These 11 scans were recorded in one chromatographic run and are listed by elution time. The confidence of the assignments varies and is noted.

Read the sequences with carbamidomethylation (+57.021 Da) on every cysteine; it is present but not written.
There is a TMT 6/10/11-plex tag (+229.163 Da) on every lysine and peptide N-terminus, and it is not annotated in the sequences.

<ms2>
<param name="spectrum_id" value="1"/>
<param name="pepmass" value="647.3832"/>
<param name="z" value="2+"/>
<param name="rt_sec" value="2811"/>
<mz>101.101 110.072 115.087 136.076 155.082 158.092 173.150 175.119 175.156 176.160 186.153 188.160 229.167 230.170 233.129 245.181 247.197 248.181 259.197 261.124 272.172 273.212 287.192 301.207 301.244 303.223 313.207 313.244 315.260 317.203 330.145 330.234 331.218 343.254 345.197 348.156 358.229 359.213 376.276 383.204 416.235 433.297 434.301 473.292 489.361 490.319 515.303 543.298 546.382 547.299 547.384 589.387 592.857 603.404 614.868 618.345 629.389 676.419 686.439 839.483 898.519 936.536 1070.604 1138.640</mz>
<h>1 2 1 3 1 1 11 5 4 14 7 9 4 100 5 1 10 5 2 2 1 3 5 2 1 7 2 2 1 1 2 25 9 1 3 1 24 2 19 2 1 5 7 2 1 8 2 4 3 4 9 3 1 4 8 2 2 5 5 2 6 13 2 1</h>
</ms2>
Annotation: 376.276 = y1 +K, 490.319 = y2 +N, 589.387 = y3 +V, 676.419 = y4 +S, 839.483 = y5 +Y, 936.536 = y6 +P, 358.229 = b1 +Q, 618.345 = b3 +PY, 473.292 = y2-NH3, 330.234 = a1, 330.145 = internal PYS-H2O, 348.156 = internal PYS, 136.076 = Imm-Y, 230.170 = whole tag
Rank 1: QPYSVNK (confidence 99%)
Modifications: only the fixed ones; Monoisotopic mass: 1292.7494 Da; Precursor error: +1.9 ppm; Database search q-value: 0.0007

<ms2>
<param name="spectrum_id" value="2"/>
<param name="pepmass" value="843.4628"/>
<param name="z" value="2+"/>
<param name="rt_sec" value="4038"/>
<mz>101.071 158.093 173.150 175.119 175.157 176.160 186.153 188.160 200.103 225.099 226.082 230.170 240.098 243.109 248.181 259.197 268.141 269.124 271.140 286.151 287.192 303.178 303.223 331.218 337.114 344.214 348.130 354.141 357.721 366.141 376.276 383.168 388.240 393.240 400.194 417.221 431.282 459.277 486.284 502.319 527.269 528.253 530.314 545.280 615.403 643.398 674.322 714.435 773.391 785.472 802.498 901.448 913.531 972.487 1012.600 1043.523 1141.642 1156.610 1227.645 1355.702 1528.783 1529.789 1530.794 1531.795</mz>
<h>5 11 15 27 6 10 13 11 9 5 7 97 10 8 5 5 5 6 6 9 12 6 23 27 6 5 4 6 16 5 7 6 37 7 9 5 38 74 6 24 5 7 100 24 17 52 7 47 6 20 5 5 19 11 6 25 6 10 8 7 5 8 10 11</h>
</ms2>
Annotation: 175.119 = y1 +R, 303.178 = y2 +Q, 417.221 = y3 +N, 545.280 = y4 +Q, 674.322 = y5 +E, 773.391 = y6 +V, 901.448 = y7 +Q, 972.487 = y8 +A, 1043.523 = y9 +A, 1156.610 = y10 +I, 1227.645 = y11 +A, 1355.702 = y13 +GA, 331.218 = b1 +T, 388.240 = b2 +G, 459.277 = b3 +A, 530.314 = b4 +A, 643.398 = b5 +I, 714.435 = b6 +A, 785.472 = b7 +A, 913.531 = b8 +Q, 1012.600 = b9 +V, 1141.642 = b10 +E, 158.093 = y1-NH3, 286.151 = y2-NH3, 400.194 = y3-NH3, 527.269 = y4-H2O, 528.253 = y4-NH3, 303.223 = a1, 431.282 = a3, 502.319 = a4, 615.403 = a5, 200.103 = internal AQ, 243.109 = internal QN, 271.140 = internal AAQ, 101.071 = Imm-Q, 230.170 = whole tag
Rank 1: TGAAIAAQVEQNQR (confidence 99%)
Modifications: only the fixed ones; Monoisotopic mass: 1684.9059 Da; Precursor error: +3.0 ppm; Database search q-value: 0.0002

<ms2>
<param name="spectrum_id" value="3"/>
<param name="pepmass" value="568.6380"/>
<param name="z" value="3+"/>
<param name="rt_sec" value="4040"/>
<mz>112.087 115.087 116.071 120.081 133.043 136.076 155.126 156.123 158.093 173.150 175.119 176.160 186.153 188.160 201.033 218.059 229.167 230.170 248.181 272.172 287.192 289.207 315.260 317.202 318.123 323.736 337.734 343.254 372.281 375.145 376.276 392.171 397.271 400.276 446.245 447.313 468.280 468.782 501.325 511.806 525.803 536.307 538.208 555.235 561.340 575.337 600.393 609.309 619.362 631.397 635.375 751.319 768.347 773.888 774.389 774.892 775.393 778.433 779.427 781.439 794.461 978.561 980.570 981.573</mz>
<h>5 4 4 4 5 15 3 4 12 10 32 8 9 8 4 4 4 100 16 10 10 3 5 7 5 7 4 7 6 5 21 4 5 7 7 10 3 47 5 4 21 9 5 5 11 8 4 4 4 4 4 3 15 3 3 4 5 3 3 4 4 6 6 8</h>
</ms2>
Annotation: 175.119 = y1 +R, 392.171 = y3 +GC, 555.235 = y4 +Y, 768.347 = y6 +NV, 317.202 = b1 +S, 337.734 = b2++ +K, 468.782 = b4++ +FD, 525.803 = b5++ +N, 575.337 = b6++ +V, 158.093 = y1-NH3, 318.123 = y2-NH3, 375.145 = y3-NH3, 538.208 = y4-NH3, 751.319 = y6-NH3, 289.207 = a1, 112.087 = Imm-R-NH3, 120.081 = Imm-F, 133.043 = Imm-C(cam), 136.076 = Imm-Y, 230.170 = whole tag
Rank 1: SKFDNVYGCR (confidence 99%)
Modifications: only the fixed ones; Monoisotopic mass: 1702.8867 Da; Precursor error: +3.2 ppm; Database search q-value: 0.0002

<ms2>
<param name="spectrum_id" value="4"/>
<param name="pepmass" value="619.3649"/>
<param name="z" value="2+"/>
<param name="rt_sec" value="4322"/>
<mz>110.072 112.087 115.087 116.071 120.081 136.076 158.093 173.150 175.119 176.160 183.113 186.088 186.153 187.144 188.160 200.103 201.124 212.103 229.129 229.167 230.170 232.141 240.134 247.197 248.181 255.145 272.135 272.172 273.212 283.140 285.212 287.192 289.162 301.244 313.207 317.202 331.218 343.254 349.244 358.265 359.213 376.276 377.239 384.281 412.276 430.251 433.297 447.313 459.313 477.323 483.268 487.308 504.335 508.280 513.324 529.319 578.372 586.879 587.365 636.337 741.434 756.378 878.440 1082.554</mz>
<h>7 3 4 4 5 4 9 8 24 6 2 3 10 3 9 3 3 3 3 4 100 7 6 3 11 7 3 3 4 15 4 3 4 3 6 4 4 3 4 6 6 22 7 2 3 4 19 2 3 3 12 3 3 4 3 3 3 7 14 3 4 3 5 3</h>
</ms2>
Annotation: 376.276 = y1 +K, 433.297 = y2 +G, 358.265 = y1-H2O, 412.276 = b2-CH4SO, 513.324 = b3-CH4SO, 741.434 = b5-CH4SO, 587.365 = p-CH4SO++, 230.170 = whole tag
Rank 1: M(ox)VTLDGK (confidence 50%); or another sequence or form (confidence 50%)

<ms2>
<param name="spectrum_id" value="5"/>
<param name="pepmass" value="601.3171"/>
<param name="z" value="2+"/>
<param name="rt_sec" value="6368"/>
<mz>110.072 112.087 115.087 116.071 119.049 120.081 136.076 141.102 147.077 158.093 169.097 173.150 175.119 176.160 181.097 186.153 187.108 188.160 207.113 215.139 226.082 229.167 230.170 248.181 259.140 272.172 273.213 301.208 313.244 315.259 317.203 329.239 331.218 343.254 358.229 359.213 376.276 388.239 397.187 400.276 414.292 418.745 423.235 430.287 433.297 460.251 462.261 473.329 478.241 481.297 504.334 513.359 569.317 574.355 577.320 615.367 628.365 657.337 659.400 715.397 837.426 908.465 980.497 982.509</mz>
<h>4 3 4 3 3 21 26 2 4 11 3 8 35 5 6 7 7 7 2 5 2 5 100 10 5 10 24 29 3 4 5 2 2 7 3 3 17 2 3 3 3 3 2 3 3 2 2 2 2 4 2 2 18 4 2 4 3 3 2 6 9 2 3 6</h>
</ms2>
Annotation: 175.119 = y1 +R, 423.235 = y3 +FT, 657.337 = y5 +FS, 301.208 = b1 +A, 158.093 = y1-NH3, 259.140 = y2-NH3, 837.426 = y7-CH4SO, 481.297 = b3-CH4SO, 628.365 = b4-CH4SO, 715.397 = b5-CH4SO, 908.465 = b6-H2O, 273.213 = a1, 569.317 = p-CH4SO++, 112.087 = Imm-R-NH3, 120.081 = Imm-F, 230.170 = whole tag
Rank 1: APM(ox)FSFTR (confidence 98%)
Modifications: oxidation on M3; Monoisotopic mass: 1200.6164 Da; Precursor error: +2.7 ppm; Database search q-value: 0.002

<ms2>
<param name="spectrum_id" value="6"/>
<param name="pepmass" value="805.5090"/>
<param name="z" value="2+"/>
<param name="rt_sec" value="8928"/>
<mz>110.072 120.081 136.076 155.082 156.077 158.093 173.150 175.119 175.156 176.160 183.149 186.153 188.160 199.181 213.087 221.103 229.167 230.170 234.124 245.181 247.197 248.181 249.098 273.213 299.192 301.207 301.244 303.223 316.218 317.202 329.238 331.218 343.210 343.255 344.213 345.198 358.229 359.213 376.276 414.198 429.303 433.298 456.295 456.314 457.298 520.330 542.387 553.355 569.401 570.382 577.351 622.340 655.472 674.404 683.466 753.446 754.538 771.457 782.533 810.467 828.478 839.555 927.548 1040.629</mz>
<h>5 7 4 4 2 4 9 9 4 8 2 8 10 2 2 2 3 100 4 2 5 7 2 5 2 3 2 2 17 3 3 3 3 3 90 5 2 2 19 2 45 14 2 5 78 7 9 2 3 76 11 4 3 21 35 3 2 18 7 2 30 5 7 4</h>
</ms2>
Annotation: 376.276 = y1 +K, 433.298 = y2 +G, 520.330 = y3 +S, 577.351 = y4 +G, 674.404 = y5 +P, 771.457 = y6 +P, 828.478 = y7 +G, 927.548 = y8 +V, 1040.629 = y9 +L, 344.213 = b1 +N, 457.298 = b2 +I, 570.382 = b3 +I, 683.466 = b4 +L, 782.533 = b5 +V, 839.555 = b6 +G, 753.446 = y6-H2O, 810.467 = y7-H2O, 553.355 = b3-NH3, 316.218 = a1, 429.303 = a2, 542.387 = a3, 655.472 = a4, 754.538 = a5, 155.082 = internal GP, 230.170 = whole tag
Rank 1: NIILVGPPGSGK (confidence 99%)
Modifications: only the fixed ones; Monoisotopic mass: 1608.9969 Da; Precursor error: +4.1 ppm; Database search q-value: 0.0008; Protein's organism: Emiliania huxleyi

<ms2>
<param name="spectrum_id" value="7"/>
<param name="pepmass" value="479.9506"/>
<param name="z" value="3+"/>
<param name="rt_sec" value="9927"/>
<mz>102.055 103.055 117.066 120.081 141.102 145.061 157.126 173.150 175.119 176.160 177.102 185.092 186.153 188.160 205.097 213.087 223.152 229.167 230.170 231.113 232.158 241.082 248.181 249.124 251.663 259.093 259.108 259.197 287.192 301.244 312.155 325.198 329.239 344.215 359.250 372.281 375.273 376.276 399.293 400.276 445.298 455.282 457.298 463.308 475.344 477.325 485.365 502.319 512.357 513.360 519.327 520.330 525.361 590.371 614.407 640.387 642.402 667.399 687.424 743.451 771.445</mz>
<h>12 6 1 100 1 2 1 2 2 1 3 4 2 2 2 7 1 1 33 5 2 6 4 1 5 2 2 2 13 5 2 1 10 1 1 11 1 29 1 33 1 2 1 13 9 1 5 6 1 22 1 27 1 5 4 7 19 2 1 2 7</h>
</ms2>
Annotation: 376.276 = y1 +K, 463.308 = y2 +S, 232.158 = y2++, 520.330 = y3 +G, 667.399 = y4 +F, 287.192 = b1 +G, 400.276 = b2 +L, 513.360 = b3 +L, 642.402 = b4 +E, 771.445 = b5 +E, 359.250 = y1-NH3, 445.298 = y2-H2O, 223.152 = y2-H2O++, 502.319 = y3-H2O, 251.663 = y3-H2O++, 325.198 = y4-H2O++, 259.197 = a1, 372.281 = a2, 485.365 = a3, 614.407 = a4, 743.451 = a5, 117.066 = internal GS-CO, 145.061 = internal GS, 177.102 = internal FG-CO, 205.097 = internal FG, 241.082 = internal EE-H2O, 259.093 = internal EE, 102.055 = Imm-E, 120.081 = Imm-F, 230.170 = whole tag
Rank 1: GLLEEFGSK (confidence 99%)
Modifications: only the fixed ones; Monoisotopic mass: 1436.8281 Da; Precursor error: +1.3 ppm; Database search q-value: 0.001
Probably co-isolated: VPVDLPDVK [z=3] - 475.344 = y2, 525.361 = b3, 590.371 = y3, 640.387 = b4, 687.424 = y4

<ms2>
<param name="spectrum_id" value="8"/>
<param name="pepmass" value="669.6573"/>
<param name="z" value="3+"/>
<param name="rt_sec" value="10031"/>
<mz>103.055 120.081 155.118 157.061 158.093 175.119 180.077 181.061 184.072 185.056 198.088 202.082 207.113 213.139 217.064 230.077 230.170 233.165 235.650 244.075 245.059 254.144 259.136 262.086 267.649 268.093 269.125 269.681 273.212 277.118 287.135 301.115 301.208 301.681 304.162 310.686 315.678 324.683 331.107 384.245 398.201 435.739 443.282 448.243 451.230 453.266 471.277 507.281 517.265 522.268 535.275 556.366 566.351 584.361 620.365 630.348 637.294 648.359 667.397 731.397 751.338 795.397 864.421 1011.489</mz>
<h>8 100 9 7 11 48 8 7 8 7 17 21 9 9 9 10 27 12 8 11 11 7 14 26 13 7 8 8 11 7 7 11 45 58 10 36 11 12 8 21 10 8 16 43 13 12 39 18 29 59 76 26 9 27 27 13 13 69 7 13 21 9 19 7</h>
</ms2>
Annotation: 175.119 = y1 +R, 304.162 = y2 +E, 451.230 = y3 +F, 522.268 = y4 +A, 637.294 = y5 +D, 751.338 = y6 +N, 864.421 = y7 +I, 1011.489 = y8 +F, 301.208 = b1 +A, 448.243 = b2 +M(ox), 535.275 = b3 +S, 648.359 = b4 +I, 795.397 = b5 +M(ox), 158.093 = y1-NH3, 287.135 = y2-NH3, 384.245 = b2-CH4SO, 471.277 = b3-CH4SO, 517.265 = b3-H2O, 584.361 = b4-CH4SO, 630.348 = b4-H2O, 731.397 = b5-CH4SO, 273.212 = a1, 507.281 = a3, 620.365 = a4, 184.072 = internal NS-H2O, 202.082 = internal NS, 230.077 = internal ND, 262.086 = internal M(ox)N, 277.118 = internal FE, 301.115 = internal NDA, 120.081 = Imm-F, 230.170 = whole tag
Rank 1: AM(ox)SIM(ox)NSFINDAFER (confidence 99%)
Modifications: oxidation on M2 and oxidation on M5; Monoisotopic mass: 2005.9440 Da; Precursor error: +3.0 ppm; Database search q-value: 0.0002

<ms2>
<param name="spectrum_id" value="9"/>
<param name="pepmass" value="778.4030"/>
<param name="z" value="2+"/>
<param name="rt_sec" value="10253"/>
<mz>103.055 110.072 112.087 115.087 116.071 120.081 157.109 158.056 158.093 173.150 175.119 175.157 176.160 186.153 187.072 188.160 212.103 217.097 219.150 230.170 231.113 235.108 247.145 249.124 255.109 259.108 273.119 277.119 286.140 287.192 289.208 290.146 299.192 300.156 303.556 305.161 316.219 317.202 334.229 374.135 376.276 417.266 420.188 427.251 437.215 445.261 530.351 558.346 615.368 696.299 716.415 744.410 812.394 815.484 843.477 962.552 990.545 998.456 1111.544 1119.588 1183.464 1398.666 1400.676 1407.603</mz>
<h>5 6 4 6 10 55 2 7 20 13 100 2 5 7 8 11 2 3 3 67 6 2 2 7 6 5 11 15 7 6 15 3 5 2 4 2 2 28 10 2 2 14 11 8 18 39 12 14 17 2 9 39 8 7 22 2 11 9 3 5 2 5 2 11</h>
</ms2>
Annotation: 175.119 = y1 +R, 290.146 = y2 +D, 437.215 = y3 +F, 812.394 = y6 +VFE, 998.456 = y8 +GE, 1111.544 = y9 +L, 317.202 = b1 +S, 445.261 = b2 +Q, 558.346 = b3 +L, 615.368 = b4 +G, 744.410 = b5 +E, 843.477 = b6 +V, 990.545 = b7 +F, 1119.588 = b8 +E, 157.109 = y1-H2O, 158.093 = y1-NH3, 273.119 = y2-NH3, 420.188 = y3-NH3, 696.299 = y5-NH3, 427.251 = b2-H2O, 289.208 = a1, 417.266 = a2, 530.351 = a3, 716.415 = a5, 815.484 = a6, 962.552 = a7, 187.072 = internal GE, 219.150 = internal VF-CO, 247.145 = internal VF, 249.124 = internal FE-CO, 259.108 = internal FE-H2O, 277.119 = internal FE, 286.140 = internal GEV, 300.156 = internal LGE, 112.087 = Imm-R-NH3, 120.081 = Imm-F, 230.170 = whole tag
Rank 1: SQLGEVFEFDR (confidence 99%)
Modifications: only the fixed ones; Monoisotopic mass: 1554.7881 Da; Precursor error: +2.1 ppm; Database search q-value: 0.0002; Protein's organism: Emiliania huxleyi

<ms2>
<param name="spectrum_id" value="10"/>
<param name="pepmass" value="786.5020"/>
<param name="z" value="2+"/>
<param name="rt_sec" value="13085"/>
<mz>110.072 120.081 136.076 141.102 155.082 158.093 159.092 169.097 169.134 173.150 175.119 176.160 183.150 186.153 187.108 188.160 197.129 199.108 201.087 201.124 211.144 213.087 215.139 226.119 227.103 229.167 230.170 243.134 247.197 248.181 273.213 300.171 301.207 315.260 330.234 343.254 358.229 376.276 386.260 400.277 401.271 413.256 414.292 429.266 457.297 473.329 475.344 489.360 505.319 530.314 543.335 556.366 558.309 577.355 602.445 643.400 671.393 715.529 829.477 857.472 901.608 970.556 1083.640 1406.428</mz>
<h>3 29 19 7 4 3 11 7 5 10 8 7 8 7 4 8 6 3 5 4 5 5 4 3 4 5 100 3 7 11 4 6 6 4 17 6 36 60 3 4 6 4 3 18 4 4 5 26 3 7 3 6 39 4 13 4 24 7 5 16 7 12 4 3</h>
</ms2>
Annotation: 376.276 = y1 +K, 489.360 = y2 +L, 602.445 = y3 +I, 715.529 = y4 +L, 901.608 = y5 +W, 358.229 = b1 +Q, 429.266 = b2 +A, 558.309 = b3 +E, 671.393 = b4 +L, 857.472 = b5 +W, 970.556 = b6 +L, 1083.640 = b7 +I, 330.234 = a1, 401.271 = a2, 530.314 = a3, 643.400 = a4, 829.477 = a5, 201.087 = internal AE, 215.139 = internal EL-CO, 243.134 = internal EL, 300.171 = internal LW, 413.256 = internal LWL, 159.092 = Imm-W, 230.170 = whole tag
Rank 1: QAELWLILK (confidence 99%)
Modifications: only the fixed ones; Monoisotopic mass: 1570.9852 Da; Precursor error: +2.7 ppm; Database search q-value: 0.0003

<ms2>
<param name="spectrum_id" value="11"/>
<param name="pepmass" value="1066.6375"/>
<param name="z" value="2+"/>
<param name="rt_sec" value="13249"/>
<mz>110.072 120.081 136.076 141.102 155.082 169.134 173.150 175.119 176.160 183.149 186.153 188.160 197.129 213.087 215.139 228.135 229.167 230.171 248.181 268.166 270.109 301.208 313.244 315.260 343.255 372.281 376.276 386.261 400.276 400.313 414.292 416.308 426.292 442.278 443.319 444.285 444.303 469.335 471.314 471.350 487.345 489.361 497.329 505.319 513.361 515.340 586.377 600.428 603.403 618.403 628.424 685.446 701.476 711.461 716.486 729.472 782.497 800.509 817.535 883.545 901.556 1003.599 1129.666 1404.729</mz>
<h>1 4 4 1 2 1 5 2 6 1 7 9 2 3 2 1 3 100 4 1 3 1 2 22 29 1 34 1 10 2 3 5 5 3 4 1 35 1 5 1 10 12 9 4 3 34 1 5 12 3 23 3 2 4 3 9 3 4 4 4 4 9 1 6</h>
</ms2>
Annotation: 376.276 = y1 +K, 489.361 = y2 +L, 603.403 = y3 +N, 716.486 = y4 +I, 817.535 = y5 +T, 1003.599 = y7 +GE, 343.255 = b1 +L, 444.303 = b2 +T, 515.340 = b3 +A, 628.424 = b4 +L, 729.472 = b5 +T, 800.509 = b6 +A, 901.556 = b7 +T, 1129.666 = b9 +LD, 471.350 = y2-H2O, 586.377 = y3-NH3, 426.292 = b2-H2O, 497.329 = b3-H2O, 711.461 = b5-H2O, 782.497 = b6-H2O, 883.545 = b7-H2O, 315.260 = a1, 416.308 = a2, 487.345 = a3, 600.428 = a4, 701.476 = a5, 197.129 = internal LT-H2O, 215.139 = internal LT, 228.135 = internal IN, 230.171 = whole tag
Rank 1: LTALTATLDGETINLK (confidence 99%)
Modifications: only the fixed ones; Monoisotopic mass: 2131.2506 Da; Precursor error: +4.6 ppm; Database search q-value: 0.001

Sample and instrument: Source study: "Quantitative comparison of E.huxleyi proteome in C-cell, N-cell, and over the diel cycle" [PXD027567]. The biological material was derived from Emiliania huxleyi. Quantitative TMT proteomics of whole-cell Emiliania huxleyi proteome over a 24 hour light/dark cycle, and comparing calcifying C-cells with non-calcifying N-cells. The design samples time points across the diel cycle. Proteolysis was carried out with trypsin. Mass spectrometer Q Exactive HF, fragmentation HCD.